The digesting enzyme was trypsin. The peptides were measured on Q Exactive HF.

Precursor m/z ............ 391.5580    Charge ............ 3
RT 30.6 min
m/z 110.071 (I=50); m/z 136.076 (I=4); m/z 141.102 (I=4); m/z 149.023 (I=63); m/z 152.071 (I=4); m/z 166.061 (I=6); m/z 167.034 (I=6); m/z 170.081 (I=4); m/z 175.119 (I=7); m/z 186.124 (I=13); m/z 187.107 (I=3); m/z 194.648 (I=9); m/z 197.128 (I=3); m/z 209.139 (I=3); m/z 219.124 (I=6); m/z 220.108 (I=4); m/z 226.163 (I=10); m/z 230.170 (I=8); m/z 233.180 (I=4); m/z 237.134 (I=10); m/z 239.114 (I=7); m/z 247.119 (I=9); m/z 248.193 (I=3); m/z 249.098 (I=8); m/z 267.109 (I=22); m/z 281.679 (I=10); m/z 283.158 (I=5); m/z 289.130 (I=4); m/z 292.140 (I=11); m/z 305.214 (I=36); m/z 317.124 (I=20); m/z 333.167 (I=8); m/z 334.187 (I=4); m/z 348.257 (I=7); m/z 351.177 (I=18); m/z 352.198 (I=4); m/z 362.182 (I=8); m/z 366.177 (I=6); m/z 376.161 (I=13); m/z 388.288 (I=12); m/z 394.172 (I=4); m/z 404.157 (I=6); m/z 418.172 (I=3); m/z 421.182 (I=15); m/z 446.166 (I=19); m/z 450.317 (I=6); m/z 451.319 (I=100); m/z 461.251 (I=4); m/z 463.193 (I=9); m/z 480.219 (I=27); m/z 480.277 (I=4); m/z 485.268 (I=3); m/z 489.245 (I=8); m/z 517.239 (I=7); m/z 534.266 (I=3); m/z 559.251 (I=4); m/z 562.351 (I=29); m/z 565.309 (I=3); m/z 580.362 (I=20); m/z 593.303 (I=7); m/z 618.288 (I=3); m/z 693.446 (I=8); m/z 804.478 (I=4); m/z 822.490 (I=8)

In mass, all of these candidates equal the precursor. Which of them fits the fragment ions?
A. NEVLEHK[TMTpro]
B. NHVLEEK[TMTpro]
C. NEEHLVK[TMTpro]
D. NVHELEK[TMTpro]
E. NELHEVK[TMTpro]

Pick D, NVHELEK[TMTpro].

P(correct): 99%
Peak assignments: y1 451.32; y1++ 226.16; y2 580.36; y3 693.45; y4 822.49; y5++ 480.28; b3 351.18; b4 480.22; b5 593.30; y2-H2O 562.35; y2-H2O++ 281.68; y4-H2O 804.48; b3-H2O 333.17; b4-NH3 463.19; a2 186.12; a5 565.31; int(VH-CO) 209.14; int(VH) 237.13; int(HE-CO) 239.11; int(HE-H2O) 249.10; int(HE) 267.11; int(VHE) 366.18; imm(H) 110.07; cleaved tag 305.21